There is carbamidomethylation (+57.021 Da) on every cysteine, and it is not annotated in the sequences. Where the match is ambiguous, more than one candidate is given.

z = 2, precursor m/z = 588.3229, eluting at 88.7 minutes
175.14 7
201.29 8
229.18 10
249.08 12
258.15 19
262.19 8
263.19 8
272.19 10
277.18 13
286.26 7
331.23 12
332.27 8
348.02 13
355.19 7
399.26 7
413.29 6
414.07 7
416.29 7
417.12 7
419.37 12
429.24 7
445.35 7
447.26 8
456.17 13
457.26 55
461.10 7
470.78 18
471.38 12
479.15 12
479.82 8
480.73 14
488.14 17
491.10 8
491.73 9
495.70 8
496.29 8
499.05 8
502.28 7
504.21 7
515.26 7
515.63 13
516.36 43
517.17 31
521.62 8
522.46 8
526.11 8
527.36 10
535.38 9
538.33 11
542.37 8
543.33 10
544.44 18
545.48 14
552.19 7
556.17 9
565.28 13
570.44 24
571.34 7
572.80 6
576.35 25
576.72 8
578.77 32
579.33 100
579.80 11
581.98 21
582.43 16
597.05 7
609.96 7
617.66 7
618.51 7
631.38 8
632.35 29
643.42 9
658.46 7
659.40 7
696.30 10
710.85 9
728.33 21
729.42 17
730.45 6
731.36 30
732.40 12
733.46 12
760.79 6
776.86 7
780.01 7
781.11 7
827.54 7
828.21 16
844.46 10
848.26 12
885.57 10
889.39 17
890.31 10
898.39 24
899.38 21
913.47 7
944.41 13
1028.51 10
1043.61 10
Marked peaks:
175.14 → y1 +R
331.23 → y3 +VG
632.35 → y6 +SDV
731.36 → y7 +V
844.46 → y8 +L
201.29 → b2 +SL
445.35 → b4 +ML
544.44 → b5 +V
631.38 → b6 +S
944.41 → b9 +DVV
413.29 → y4-NH3
728.33 → b7-H2O
579.33 → precursor-H2O++
732.40 → y7 isotope
Proposed peptide: SLMLVSDVVGR - high
PTMs: none
Formula: C50H90N14O16S
Monoisotopic mass: 1174.6380 Da
Explained intensity: 22%
Bond coverage: 8 of 10
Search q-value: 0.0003
From protein: Protein kinase domain-containing protein (AB1Y20_014425, A0AB34IH55)
Position in protein: 100-110
Neutral mass: 1174.631 Da
Order not fixed by the main ion series: S1-L2, D7-V8

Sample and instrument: The biological material was derived from Prymnesium parvum. Sample details: strain: 12B1; material: lyophilized cell pellet; extract: tryptic peptides (urea/SDS lysate). The proteins had been digested by trypsin. The peptide ions were fragmented by CID; the mass spectrometer was Orbitrap Fusion. The fragment scans are low resolution (about ±0.5 m/z).